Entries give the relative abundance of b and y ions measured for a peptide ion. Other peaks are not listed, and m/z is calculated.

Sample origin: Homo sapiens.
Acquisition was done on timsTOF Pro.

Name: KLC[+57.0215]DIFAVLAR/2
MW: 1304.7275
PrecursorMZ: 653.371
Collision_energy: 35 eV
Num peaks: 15
242.186 28 b2+
359.240 37 y3+
402.217 53 b3+
458.309 46 y4+
517.244 42 b4+
529.346 48 y5+
630.328 37 b5+
676.414 100 y6+
777.396 15 b6+
789.498 81 y7+
904.525 47 y8+
947.502 7 b8+
1060.586 24 b9+
1064.556 91 y9+
1177.640 22 y10+

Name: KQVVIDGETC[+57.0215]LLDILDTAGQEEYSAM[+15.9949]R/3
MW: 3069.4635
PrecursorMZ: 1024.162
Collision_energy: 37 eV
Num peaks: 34
322.154 66 y2+
393.191 46 y3+
451.190 58 y7++
455.298 75 b4+
480.223 100 y4+
485.764 48 b9++
543.730 43 y9++
565.779 52 b10++
568.382 42 b5+
622.321 54 b11++
629.772 49 y11++
643.287 16 y5+
683.409 16 b6+
736.377 22 b13++
743.828 55 y13++
772.329 44 y6+
792.919 15 b14++
849.461 24 b15++
869.473 34 b8+
901.372 46 y7+
906.974 20 b16++
957.498 32 b17++
1029.431 19 y8+
1050.982 67 y18++
1085.557 46 b20++
1086.452 38 y9+
1130.551 7 b10+
1157.489 22 y10+
1214.599 22 b22++
1258.537 20 y11+
1296.131 28 b23++
1356.719 22 b12+
1373.564 28 y12+
1599.732 25 y14+

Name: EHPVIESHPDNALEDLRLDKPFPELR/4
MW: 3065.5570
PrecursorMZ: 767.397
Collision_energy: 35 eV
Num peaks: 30
267.109 100 b2+
288.203 30 y2+
364.162 16 b3+
463.230 25 b4+
465.227 17 b8++
514.298 22 y4+
557.816 24 y9++
571.267 12 b10++
576.314 23 b5+
635.867 31 y10++
661.367 5 y5+
663.807 54 b12++
692.409 46 y11++
705.357 23 b6+
749.922 9 y12++
758.420 37 y6+
784.871 21 b14++
792.389 20 b7+
814.444 23 y13++
842.384 12 b15++
870.986 23 y14++
886.515 18 y7+
929.448 17 b8+
963.526 24 y16++
1021.039 37 y17++
1069.566 36 y18++
1138.095 22 y19++
1181.611 5 y20++
1246.132 9 y21++
1383.811 15 y11+

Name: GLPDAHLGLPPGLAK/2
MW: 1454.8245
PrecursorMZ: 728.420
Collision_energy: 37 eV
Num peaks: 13
331.234 58 y3+
383.193 46 b4+
454.230 46 b5+
485.308 43 y5+
582.361 60 y6+
591.289 61 b6+
695.445 38 y7+
704.373 100 b7+
752.466 17 y8+
761.394 24 b8+
865.551 67 y9+
874.478 48 b9+
1002.609 30 y10+

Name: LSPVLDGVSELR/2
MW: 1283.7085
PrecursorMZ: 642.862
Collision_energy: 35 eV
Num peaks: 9
288.203 6 y2+
298.176 86 b3+
397.245 63 b4+
510.329 8 b5+
775.394 95 y7+
868.477 4 b9+
888.479 100 y8+
987.547 27 y9+
997.520 4 b10+

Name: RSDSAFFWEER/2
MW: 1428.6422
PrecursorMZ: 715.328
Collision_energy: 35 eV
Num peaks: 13
304.162 29 y2+
359.167 100 b3+
433.204 58 y3+
446.199 12 b4+
517.237 65 b5+
664.305 29 b6+
766.352 68 y5+
811.373 52 b7+
913.420 12 y6+
997.453 33 b8+
1071.489 43 y8+
1126.495 27 b9+
1273.548 75 y10+